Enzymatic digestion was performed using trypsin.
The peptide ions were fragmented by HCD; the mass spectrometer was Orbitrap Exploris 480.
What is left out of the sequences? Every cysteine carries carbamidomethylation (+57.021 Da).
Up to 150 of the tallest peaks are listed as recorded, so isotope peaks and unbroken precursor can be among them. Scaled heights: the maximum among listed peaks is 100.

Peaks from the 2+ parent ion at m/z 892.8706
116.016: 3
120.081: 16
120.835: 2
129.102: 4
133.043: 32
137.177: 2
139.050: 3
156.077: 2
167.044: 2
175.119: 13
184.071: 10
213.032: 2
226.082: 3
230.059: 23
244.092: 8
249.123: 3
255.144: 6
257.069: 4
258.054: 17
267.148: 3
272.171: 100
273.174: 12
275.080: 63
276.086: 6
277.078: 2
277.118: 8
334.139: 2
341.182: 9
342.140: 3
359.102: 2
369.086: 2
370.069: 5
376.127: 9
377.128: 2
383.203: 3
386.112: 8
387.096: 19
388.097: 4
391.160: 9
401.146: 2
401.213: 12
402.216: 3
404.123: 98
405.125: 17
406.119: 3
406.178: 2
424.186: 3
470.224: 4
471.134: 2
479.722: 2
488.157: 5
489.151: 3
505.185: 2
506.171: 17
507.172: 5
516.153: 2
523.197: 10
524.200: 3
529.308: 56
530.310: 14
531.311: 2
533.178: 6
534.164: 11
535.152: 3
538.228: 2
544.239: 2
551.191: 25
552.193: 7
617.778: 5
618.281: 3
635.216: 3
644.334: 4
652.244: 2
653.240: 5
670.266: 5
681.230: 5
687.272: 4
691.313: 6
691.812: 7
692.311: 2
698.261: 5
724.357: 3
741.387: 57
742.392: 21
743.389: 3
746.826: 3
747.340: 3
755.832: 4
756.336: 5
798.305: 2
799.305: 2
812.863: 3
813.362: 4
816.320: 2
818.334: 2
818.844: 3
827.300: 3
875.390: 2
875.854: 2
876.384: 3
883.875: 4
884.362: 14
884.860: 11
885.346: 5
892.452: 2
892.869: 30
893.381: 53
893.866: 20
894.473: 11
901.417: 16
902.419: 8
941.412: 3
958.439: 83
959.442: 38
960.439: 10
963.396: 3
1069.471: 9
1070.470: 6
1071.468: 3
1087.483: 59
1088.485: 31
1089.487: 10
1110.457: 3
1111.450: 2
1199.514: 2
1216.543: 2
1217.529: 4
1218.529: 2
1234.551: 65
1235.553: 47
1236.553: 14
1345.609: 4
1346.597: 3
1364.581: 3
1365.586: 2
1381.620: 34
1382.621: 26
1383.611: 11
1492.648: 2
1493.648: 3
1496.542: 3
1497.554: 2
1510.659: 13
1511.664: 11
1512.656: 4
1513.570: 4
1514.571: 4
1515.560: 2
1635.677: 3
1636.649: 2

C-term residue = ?
Arginine, R.

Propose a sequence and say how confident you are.
CNEFFEGCPDKEPR (99%)

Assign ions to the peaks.
imm. F 120.081, a1+ 133.043, y1+ 175.119, int NE-H2O 226.082, int NE 244.092, int EF-CO 249.123, y2-NH3+ 255.144, b2-H2O+ 257.069, b2-NH3+ 258.054, y2+ 272.171, y2+ iso1 273.174, b2+ 275.080, b2+ iso1 276.086, int EF 277.118, int FEG 334.139, int PDK 341.182, a3+ 376.127, a3+ iso1 377.128, y3-H2O+ 383.203, b3-H2O+ 386.112, b3-NH3+ 387.096, b3-NH3+ iso1 388.097, int NEF 391.160, y3+ 401.213, y3+ iso1 402.216, b3+ 404.123, b3+ iso1 405.125, int EFF-H2O 406.178, int EFF 424.186, int PDKE 470.224, y8++ 479.722, a4+ 523.197, a4+ iso1 524.200, y4+ 529.308, y4+ iso1 530.310, y4+ iso2 531.311, b4-H2O+ 533.178, b4-NH3+ 534.164, int NEFF 538.228, y9++ 544.239, b4+ 551.191, b4+ iso1 552.193, y10++ 617.778, y10++ iso1 618.281, y5+ 644.334, a5+ 670.266, b5-NH3+ 681.230, y11++ 691.313, y11++ iso1 691.812, y11++ iso2 692.311, b5+ 698.261, y6-NH3+ 724.357, y6+ 741.387, y6+ iso1 742.392, y6+ iso2 743.389, y12-H2O++ 746.826, y12++ 755.832, y12++ iso1 756.336, a6+ 799.305, y13++ 812.863, y13++ iso1 813.362, b6+ 827.300, precursor-NH3++ 884.362, precursor-NH3++ iso1 884.860, precursor++ 892.869, y7+ 901.417, y7+ iso1 902.419, y8-NH3+ 941.412, y8+ 958.439, y8+ iso1 959.442, y8+ iso2 960.439, y9-H2O+ 1069.471, y9-H2O+ iso1 1070.470, y9-H2O+ iso2 1071.468, y9+ 1087.483, y9+ iso1 1088.485, y9+ iso2 1089.487, y10-H2O+ 1216.543, y10-NH3+ 1217.529, y10-NH3+ iso1 1218.529, y10+ 1234.551, y10+ iso1 1235.553, y10+ iso2 1236.553, y11-NH3+ 1364.581, y11-NH3+ iso1 1365.586, y11+ 1381.620, y11+ iso1 1382.621, y12-H2O+ 1492.648, y12-H2O+ iso1 1493.648, b12-NH3+ 1496.542, b12-NH3+ iso1 1497.554, y12+ 1510.659, y12+ iso1 1511.664, y12+ iso2 1512.656, b12+ 1513.570, b12+ iso1 1514.571